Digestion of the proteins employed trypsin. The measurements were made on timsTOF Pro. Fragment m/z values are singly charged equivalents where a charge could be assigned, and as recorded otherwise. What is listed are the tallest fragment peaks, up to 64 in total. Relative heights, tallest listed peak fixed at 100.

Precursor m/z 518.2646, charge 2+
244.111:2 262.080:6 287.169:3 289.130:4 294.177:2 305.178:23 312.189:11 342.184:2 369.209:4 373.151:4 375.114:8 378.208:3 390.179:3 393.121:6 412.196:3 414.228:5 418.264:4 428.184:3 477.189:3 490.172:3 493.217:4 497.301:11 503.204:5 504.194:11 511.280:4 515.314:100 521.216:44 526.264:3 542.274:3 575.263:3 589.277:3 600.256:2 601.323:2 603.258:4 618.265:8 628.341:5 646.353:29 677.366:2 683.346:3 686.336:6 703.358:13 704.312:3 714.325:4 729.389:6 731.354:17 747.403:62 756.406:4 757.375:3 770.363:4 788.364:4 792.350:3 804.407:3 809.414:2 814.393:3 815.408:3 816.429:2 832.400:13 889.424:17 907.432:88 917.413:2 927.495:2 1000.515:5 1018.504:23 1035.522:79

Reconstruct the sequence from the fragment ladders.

The precursor at m/z 518.2646, charge 2+, has a neutral mass of 1034.515 Da.

We read the y series from the C-terminus, starting from water plus a proton (19.018):
y ion 305.178: +286.160 = an unassigned stretch
y ion 418.264: +113.086 = L/I
y ion 515.314: +97.050 = P
y ion 646.353: +131.039 = M
y ion 747.403: +101.050 = T
y ion 907.432: +160.029 = C(+57.02)
From the final y ion to the full peptide (MH+): 128.09 = K

b fragments, read from the N-terminus, starting with one proton (1.007):
b2 289.130: +288.123 = maybe C(+57.02) + K; order not shown
b3 390.179: +101.049 = T
b4 521.216: +131.037 = M
b5 618.265: +97.049 = P
b6 731.354: +113.089 = L/I
b7 832.400: +101.046 = T
b8 889.424: +57.024 = G
MH+ minus water minus the last b ion: 128.09 = K

KC(cam)TMPLTGK matches; calculated mass 1034.525 Da. Caveat: nothing in these steps tells L from I.

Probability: 0.99
What each peak is: 287.169 (y3-H2O), 289.130 (b2), 294.177 (internal PLT-H2O), 305.178 (y3), 312.189 (internal PLT), 342.184 (internal MPL), 369.209 (internal PLTG), 373.151 (b3-NH3), 375.114 (internal C(cam)TM-H2O), 390.179 (b3), 393.121 (internal C(cam)TM), 418.264 (y4), 490.172 (internal C(cam)TMP), 497.301 (y5-H2O), 503.204 (b4-H2O), 504.194 (b4-NH3), 515.314 (y5), 521.216 (b4), 600.256 (b5-H2O), 618.265 (b5), 628.341 (y6-H2O), 646.353 (y6), 703.358 (a6), 714.325 (b6-NH3), 729.389 (y7-H2O), 731.354 (b6), 747.403 (y7), 804.407 (a7), 814.393 (b7-H2O), 832.400 (b7), 889.424 (b8), 907.432 (y8), 1035.522 (p)